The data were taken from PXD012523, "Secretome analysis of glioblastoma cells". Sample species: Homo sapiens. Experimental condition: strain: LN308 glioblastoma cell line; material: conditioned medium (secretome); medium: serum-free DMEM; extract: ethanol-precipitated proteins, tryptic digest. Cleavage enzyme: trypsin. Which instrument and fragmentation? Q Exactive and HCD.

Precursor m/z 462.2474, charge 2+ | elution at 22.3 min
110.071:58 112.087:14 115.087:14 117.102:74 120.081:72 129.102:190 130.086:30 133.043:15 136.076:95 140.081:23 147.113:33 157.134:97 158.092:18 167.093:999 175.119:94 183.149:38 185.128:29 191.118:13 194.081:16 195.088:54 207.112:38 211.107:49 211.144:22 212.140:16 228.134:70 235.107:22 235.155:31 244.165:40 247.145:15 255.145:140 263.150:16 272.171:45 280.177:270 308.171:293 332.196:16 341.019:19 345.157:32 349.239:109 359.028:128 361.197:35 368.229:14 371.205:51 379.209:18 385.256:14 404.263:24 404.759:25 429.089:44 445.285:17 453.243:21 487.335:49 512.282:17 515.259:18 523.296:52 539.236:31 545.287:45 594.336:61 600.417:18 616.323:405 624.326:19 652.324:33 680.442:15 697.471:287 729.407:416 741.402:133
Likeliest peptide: H[Carbamidomethyl]LAC[Carbamidomethyl]LPR, 55%; [Carbamidomethyl]-HLAC[Carbamidomethyl]LPR, 35%
Ion assignments, assuming the first: [(175.119, "y1"), (272.171, "y2"), (385.256, "y3"), (545.287, "y4"), (616.323, "y5"), (729.407, "y6"), (308.171, "b2"), (379.209, "b3"), (539.236, "b4"), (652.324, "b5"), (158.092, "y1-NH3"), (255.145, "y2-NH3"), (368.229, "y3-NH3"), (361.197, "b3-H2O"), (167.093, "a1"), (280.177, "a2"), (624.326, "a5"), (453.243, "precursor-H2O++"), (157.134, "internal LA-CO"), (183.149, "internal LP-CO"), (185.128, "internal LA"), (211.144, "internal LP"), (345.157, "internal LAC[Carbamidomethyl]"), (110.071, "immonium H"), (112.087, "immonium R-NH3"), (133.043, "immonium C(cam)")]